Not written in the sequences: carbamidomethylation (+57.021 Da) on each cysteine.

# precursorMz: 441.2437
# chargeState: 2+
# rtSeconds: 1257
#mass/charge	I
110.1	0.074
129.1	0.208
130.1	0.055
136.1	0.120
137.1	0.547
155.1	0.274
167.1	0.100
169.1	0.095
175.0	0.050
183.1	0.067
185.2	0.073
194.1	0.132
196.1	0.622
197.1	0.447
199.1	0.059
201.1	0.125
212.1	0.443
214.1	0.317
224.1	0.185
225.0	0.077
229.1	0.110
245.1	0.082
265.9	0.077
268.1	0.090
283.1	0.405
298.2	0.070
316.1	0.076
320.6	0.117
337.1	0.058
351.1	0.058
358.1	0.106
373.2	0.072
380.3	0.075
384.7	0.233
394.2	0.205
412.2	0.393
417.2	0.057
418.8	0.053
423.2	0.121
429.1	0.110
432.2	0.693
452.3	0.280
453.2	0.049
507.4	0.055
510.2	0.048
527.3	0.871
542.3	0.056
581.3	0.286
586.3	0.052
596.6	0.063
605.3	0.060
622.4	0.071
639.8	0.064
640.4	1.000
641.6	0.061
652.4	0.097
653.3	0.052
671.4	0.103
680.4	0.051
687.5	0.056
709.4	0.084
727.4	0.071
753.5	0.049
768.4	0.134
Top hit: QILDEAGK(+8.01)
Reliability: 99%
Not ruled out: none
Modifications: a heavy SILAC label on K8 | Chemical formula: C31[13C]6H64N8[15N]2O14 | Theoretical neutral mass: 880.4745 Da | Error: -1.9 ppm | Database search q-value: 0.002 | Protein match: Vinculin (VCL, P18206) | Protein positions: 301-308 | Residues the ladder does not order: none
Peak identities:
* 155.1 = y1+
* 212.1 = y2+
* 283.1 = y3+
* 412.2 = y4+
* 527.3 = y5+
* 640.4 = y6+
* 753.5 = y7+
* 727.4 = b7+
* 137.1 = y1-H2O+
* 194.1 = y2-H2O+
* 394.2 = y4-H2O+
* 510.2 = y5-NH3+
* 224.1 = b2-H2O+
* 337.1 = b3-H2O+
* 452.3 = b4-H2O+
* 581.3 = b5-H2O+
* 709.4 = b7-H2O+
* 214.1 = a2+
* 432.2 = precursor-H2O++
* 641.6 = y6+ isotope

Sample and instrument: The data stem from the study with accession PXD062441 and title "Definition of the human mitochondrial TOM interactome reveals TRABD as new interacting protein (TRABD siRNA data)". In terms of species, the sample is from Homo sapiens. Digestion of the proteins employed trypsin. Mass spectrometer: Orbitrap Ascend. Fragmentation method: HCD. MS2 resolution: low (0.5 m/z tolerance).